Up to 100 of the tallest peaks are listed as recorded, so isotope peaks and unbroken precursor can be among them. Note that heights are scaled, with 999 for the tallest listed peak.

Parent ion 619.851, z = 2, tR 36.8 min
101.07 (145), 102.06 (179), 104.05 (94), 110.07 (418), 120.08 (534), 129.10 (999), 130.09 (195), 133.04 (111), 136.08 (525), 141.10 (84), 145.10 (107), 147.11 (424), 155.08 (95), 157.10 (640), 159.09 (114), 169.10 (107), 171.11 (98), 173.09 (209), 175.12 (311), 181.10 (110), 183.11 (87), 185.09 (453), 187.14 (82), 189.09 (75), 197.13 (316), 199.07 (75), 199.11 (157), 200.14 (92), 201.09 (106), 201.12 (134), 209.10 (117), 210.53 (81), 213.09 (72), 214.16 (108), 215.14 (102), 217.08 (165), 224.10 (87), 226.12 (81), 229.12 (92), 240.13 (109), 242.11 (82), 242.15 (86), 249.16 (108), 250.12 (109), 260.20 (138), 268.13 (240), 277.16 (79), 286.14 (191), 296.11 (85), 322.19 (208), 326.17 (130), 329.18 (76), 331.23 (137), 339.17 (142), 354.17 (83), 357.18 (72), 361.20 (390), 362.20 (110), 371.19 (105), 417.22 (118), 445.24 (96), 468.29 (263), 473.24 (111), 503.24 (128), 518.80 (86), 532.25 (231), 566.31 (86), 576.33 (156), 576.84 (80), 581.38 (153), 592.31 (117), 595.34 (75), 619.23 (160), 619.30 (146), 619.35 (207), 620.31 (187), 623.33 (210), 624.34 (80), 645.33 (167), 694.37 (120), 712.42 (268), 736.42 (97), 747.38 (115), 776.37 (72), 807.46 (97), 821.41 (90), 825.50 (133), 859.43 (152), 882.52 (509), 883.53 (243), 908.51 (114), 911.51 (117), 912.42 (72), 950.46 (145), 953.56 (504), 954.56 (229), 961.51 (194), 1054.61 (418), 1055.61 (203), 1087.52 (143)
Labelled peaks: 147.11 -> y1 +K, 260.20 -> y2 +L, 331.23 -> y3 +A, 468.29 -> y4 +H, 581.38 -> y5 +L, 712.42 -> y6 +M, 825.50 -> y7 +L, 882.52 -> y8 +G, 953.56 -> y9 +A, 1054.61 -> y10 +T, 576.33 -> y11++ +P, 185.09 -> b2 +SP, 286.14 -> b3 +T, 357.18 -> b4 +A, 129.10 -> y1-H2O, 130.09 -> y1-NH3, 518.80 -> y10-H2O++, 268.13 -> b3-H2O, 339.17 -> b4-H2O, 157.10 -> a2, 329.18 -> a4, 242.15 -> int AGL, 322.19 -> int LHA, 104.05 -> imm. M, 110.07 -> imm. H, 576.84 -> y11++ isotope, 883.53 -> y8 isotope, 954.56 -> y9 isotope, 1055.61 -> y10 isotope
Best candidate: SPTAGLMLHALK [99%]
Modifications: none
Chemical formula: C55H95N15O15S
Share of listed intensity explained: 44%
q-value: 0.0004
Protein: Uncharacterized protein LOC116294664 isoform X1 (LOC116294664, A0A6P8HZX9)
Residues: 557-568

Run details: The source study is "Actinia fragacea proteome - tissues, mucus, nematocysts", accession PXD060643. The sample comes from Actinia fragacea. For digestion, trypsin was used. The instrument was Q Exactive HF, and the fragmentation method was HCD.